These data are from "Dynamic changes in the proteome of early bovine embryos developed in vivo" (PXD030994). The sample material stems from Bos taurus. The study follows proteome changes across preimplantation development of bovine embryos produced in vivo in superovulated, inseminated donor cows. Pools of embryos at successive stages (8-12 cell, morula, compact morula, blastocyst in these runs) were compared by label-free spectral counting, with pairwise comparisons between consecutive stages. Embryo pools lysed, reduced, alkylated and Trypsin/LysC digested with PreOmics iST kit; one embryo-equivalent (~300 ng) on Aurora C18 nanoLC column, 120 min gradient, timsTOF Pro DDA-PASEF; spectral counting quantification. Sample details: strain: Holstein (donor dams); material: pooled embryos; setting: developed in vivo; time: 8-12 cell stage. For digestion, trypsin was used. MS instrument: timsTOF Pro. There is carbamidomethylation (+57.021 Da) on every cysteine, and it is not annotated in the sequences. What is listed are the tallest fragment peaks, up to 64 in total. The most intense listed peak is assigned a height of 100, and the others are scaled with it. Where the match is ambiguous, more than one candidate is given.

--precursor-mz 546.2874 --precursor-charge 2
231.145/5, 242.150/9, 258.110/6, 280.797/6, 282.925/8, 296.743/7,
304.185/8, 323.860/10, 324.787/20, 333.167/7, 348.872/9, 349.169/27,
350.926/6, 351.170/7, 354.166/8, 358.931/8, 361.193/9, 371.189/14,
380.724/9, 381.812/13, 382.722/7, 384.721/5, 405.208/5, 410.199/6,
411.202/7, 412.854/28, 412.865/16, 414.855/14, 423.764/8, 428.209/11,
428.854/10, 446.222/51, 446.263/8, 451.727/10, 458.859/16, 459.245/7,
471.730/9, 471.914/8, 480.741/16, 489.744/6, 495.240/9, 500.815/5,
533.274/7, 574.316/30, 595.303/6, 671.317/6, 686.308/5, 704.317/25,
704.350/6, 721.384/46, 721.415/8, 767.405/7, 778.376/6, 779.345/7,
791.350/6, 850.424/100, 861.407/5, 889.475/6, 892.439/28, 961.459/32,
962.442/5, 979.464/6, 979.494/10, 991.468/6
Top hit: IQEFKPSDK (secure, 99%)
Error: -5.2 ppm | Matched intensity: 45% | Bonds covered: 6 of 8 | Protein match: Ubiquitin-like modifier-activating enzyme 6 (UBA6, A4FV03) | Position in protein: 792-800 | Taxon: Bos taurus
Identified fragments:
y3+ 349.169
y4+ 446.222
y5+ 574.316
y6+ 721.384
y6++ 361.193
y7+ 850.424
y8++ 489.744
b2+ 242.150
b3+ 371.189
y4-H2O+ 428.209
y6-NH3+ 704.350
y8-NH3+ 961.459
y8-H2O++ 480.741
b3-NH3+ 354.166
internal EFK 405.208